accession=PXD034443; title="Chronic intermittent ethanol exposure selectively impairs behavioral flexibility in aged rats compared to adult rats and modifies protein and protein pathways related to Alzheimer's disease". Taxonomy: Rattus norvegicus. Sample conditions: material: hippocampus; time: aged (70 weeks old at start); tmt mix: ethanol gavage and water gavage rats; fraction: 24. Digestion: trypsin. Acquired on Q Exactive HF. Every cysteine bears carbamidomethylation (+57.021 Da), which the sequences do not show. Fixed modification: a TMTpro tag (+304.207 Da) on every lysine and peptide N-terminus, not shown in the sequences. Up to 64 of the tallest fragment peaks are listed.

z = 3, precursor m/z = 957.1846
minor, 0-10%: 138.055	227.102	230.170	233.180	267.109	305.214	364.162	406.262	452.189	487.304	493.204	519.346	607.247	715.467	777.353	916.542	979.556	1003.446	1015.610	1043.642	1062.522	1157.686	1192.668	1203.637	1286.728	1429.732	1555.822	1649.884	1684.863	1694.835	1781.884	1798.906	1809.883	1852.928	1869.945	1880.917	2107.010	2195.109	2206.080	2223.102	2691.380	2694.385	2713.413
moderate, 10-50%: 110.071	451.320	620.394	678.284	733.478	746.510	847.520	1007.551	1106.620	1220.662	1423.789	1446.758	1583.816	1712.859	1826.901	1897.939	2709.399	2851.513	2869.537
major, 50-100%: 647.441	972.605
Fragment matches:
* 451.320 = y1+
* 647.441 = y3+
* 746.510 = y4+
* 972.605 = y6+
* 1043.642 = y7+
* 1157.686 = y8+
* 1286.728 = y9+
* 1423.789 = y10+
* 1649.884 = y12+
* 406.262 = b1+
* 519.346 = b2+
* 620.394 = b3+
* 733.478 = b4+
* 847.520 = b5+
* 1007.551 = b6+
* 1106.620 = b7+
* 1220.662 = b8+
* 1446.758 = b10+
* 1583.816 = b11+
* 1712.859 = b12+
* 1826.901 = b13+
* 1897.939 = b14+
* 1062.522 = b16++
* 2223.102 = b17+
* 715.467 = b4-H2O+
* 1203.637 = b8-NH3+
* 1429.732 = b10-NH3+
* 1694.835 = b12-H2O+
* 1809.883 = b13-NH3+
* 1880.917 = b14-NH3+
* 2107.010 = b16-NH3+
* 2206.080 = b17-NH3+
* 979.556 = a6+
* 1192.668 = a8+
* 1555.822 = a11+
* 1684.863 = a12+
* 1798.906 = a13+
* 1869.945 = a14+
* 2195.109 = a17+
* 2869.537 = precursor+
* 227.102 = int. PE
* 267.109 = int. EH
* 364.162 = int. PEH
* 452.189 = int. HENA
* 493.204 = int. PEHE
* 607.247 = int. PEHEN
* 678.284 = int. PEHENA
* 110.071 = imm(H)
* 305.214 = whole tag
Leading candidate: TLTLNCVNPEHENAPEVPVK - 99%
Mods: only the fixed ones
Molecular formula: C113[13C]14H207N29[15N]4O39S
Mass error: +0.7 ppm
Explained intensity: 89%
Cleavages seen: 16 of 19
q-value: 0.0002
Protein match: Plexin-A1 (Plxna1, A0A8I6AGW9)
Location: 1601-1620
Observed mass: 2868.532 Da